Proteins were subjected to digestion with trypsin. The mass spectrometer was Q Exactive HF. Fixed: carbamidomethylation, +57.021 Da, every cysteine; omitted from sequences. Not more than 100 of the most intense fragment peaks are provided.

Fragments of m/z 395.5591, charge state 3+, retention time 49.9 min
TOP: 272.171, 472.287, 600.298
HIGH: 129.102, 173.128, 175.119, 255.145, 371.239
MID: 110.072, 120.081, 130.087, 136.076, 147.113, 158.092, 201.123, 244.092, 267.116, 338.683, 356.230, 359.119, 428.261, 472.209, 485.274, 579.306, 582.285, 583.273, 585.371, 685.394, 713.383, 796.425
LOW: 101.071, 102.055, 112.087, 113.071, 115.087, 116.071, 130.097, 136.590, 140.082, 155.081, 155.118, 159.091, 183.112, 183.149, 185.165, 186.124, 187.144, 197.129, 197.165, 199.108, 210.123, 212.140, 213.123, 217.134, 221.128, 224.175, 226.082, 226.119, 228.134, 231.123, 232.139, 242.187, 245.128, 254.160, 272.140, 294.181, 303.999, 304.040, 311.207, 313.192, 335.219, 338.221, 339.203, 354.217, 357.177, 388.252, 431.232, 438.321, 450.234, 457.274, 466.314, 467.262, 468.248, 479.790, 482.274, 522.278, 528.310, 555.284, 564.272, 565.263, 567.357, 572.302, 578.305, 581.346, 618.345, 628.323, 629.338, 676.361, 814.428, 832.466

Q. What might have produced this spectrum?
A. KLNEDITVPR
Conf.: secure

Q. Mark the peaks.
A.
m/z 472.287: y(4)
m/z 272.171: y(2)
m/z 600.298: b(5)
m/z 175.119: y(1)
m/z 371.239: y(3)
m/z 255.145: y(2)-NH3
m/z 173.128: int(TV-CO)
m/z 583.273: b(5)-NH3
m/z 485.274: b(4)
m/z 585.371: y(5)
m/z 359.119: int(NED)
m/z 201.123: int(TV)
m/z 713.383: b(6)
m/z 582.285: b(5)-H2O
m/z 796.425: b(7)-H2O
m/z 356.230: b(3)
m/z 158.092: y(1)-NH3
m/z 244.092: int(NE)
m/z 228.134: y(4)-NH3²⁺
m/z 339.203: b(3)-NH3
m/z 254.160: y(2)-H2O
m/z 242.187: b(2)
m/z 468.248: b(4)-NH3
m/z 572.302: a(5)
m/z 467.262: b(4)-H2O
m/z 102.055: imm. E
m/z 814.428: b(7)
m/z 197.129: int(VP)
m/z 224.175: b(2)-H2O
m/z 112.087: imm. R-NH3
m/z 226.082: int(NE-H2O)
m/z 338.221: b(3)-H2O
m/z 136.590: y(2)²⁺
m/z 457.274: a(4)
m/z 183.112: int(TV-H2O)
m/z 186.124: y(3)²⁺
m/z 567.357: y(5)-H2O
m/z 357.177: int(LNE)
m/z 354.217: y(3)-NH3

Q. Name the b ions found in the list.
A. b2, b3, b4, b5, b6 and b7.

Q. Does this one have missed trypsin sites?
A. The enzyme failed to cut after K1, giving a count of 1.

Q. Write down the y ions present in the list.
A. y1, y2, y3, y4 and y5.